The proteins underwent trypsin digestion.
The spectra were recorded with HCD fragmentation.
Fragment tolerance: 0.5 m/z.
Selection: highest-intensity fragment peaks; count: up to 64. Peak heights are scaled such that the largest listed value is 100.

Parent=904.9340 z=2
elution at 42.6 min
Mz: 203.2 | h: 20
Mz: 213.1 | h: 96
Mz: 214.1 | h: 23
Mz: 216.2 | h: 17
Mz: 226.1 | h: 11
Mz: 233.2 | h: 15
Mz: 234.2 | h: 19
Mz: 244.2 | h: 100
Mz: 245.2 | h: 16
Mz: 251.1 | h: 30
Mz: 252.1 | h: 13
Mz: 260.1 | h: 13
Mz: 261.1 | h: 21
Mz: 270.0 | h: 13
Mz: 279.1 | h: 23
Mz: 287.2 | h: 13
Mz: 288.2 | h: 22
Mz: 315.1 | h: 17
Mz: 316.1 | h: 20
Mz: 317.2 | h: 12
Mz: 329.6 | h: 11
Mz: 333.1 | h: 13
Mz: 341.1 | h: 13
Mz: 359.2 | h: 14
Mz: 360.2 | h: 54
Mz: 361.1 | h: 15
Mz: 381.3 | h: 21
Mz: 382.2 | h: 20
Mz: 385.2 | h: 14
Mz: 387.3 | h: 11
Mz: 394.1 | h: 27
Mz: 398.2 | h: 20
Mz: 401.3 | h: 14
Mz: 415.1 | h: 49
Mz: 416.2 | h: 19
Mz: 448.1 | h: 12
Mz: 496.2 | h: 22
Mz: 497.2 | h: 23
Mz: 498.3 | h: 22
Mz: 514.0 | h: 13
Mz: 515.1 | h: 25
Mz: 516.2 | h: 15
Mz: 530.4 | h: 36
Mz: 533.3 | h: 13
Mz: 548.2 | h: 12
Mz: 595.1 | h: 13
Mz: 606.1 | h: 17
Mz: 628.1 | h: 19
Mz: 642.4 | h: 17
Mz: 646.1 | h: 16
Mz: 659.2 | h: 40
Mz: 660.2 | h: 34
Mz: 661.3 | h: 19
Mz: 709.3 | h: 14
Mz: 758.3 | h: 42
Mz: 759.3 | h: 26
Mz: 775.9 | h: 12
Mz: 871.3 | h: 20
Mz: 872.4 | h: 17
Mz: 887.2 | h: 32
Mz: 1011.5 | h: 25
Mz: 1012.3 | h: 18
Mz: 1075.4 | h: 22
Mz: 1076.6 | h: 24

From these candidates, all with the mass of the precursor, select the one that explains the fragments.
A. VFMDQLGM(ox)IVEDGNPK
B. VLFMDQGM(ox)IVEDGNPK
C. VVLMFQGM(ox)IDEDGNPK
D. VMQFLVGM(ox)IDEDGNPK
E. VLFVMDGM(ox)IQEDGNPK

B, namely VLFMDQGM(ox)IVEDGNPK. Matched ions (b and y): 8 for A, 11 for B, 6 for C, 7 for D and 6 for E.

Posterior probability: 0.98
Ion assignments: 244.2 [y2], 213.1 [b2], 360.2 [b3], 415.1 [y4], 758.3 [y7], 659.2 [y6], 759.3 [y7 iso1], 1075.4 [y10], 871.3 [y8], 398.2 [y4-NH3], 416.2 [y4 iso1], 606.1 [b5], 361.1 [b3 iso1], 341.1 [y3-NH3], 226.1 [y2-H2O]